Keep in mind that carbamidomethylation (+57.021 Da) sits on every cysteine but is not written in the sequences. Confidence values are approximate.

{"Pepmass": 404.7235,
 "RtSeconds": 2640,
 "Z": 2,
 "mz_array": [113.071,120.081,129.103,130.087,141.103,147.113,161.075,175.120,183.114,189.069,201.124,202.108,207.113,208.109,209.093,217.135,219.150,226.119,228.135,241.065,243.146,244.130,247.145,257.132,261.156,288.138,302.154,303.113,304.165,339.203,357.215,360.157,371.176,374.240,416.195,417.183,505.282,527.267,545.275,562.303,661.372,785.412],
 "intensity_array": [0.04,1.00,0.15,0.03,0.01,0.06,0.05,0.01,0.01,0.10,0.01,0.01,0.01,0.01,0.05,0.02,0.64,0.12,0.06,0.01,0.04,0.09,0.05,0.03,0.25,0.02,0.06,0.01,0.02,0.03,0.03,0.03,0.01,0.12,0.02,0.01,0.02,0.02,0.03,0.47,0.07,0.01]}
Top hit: FVGMLNK
Est. probability: 99%
Mods: none
Elemental formula: C37H61N9O9S
Error: +1.4 ppm
Intensity explained: 87%
Bonds covered: 6 of 6
Neutral mass: 807.432 Da
Fragment annotation: 120.081 is imm. F, 129.103 is y1-H2O, 130.087 is y1-NH3, 147.113 is y1, 161.075 is internal GM-CO, 189.069 is internal GM, 219.150 is a2, 228.135 is internal LN, 243.146 is y2-H2O, 244.130 is y2-NH3, 247.145 is b2, 261.156 is y2, 288.138 is internal VGM, 302.154 is internal GML, 304.165 is b3, 357.215 is y3-NH3, 374.240 is y3, 416.195 is internal GMLN, 505.282 is y4, 545.275 is y5-NH3, 562.303 is y5, 661.372 is y6

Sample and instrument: Source organism: Homo sapiens. Fragmentation was done with HCD.